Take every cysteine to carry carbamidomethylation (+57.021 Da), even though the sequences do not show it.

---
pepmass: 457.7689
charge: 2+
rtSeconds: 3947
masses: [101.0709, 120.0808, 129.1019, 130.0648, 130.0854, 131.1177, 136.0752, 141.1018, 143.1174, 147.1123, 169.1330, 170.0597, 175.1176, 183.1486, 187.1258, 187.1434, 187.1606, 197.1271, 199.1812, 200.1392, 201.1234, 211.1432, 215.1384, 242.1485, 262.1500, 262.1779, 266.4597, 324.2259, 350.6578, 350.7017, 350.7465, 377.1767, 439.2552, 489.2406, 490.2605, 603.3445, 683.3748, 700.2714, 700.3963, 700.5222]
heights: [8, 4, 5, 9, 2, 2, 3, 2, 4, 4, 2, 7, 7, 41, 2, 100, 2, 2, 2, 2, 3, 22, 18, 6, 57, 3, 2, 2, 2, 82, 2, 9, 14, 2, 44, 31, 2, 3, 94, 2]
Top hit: TLPLLDSR
Probability correct: 99%
Chemical formula: C40H71N11O13
Monoisotopic mass: 913.5233 Da
Mass error: -0.0 ppm
Explained intensity: 86%
Backbone bonds with an ion: 6 of 7
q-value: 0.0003
Precursor neutral mass: 913.523 Da
Assigned peaks: 175.1176 (y1), 183.1486 (internal-LP-CO), 187.1434 (a2), 197.1271 (b2-H2O), 211.1432 (internal-LP), 215.1384 (b2), 262.1500 (y2), 324.2259 (internal-LPL), 350.7017 (y6++), 377.1767 (y3), 439.2552 (internal-PLLD), 490.2605 (y4), 603.3445 (y5), 683.3748 (y6-NH3), 700.3963 (y6)

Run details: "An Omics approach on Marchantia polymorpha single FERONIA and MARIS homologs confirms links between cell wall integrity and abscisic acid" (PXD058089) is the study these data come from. The biological material was derived from Marchantia polymorpha. Conditions of this sample: run type: fraction series; material: thallus with rhizoids; pooled conditions: Tak-1, Tak-2, Mpfer-1, Mpmri-1; extract: strong cation exchange fractionation; fraction: SCX fraction 6. Proteins were proteolysed with trypsin. For these measurements the instrument was Q Exactive Plus and fragmentation was done by HCD.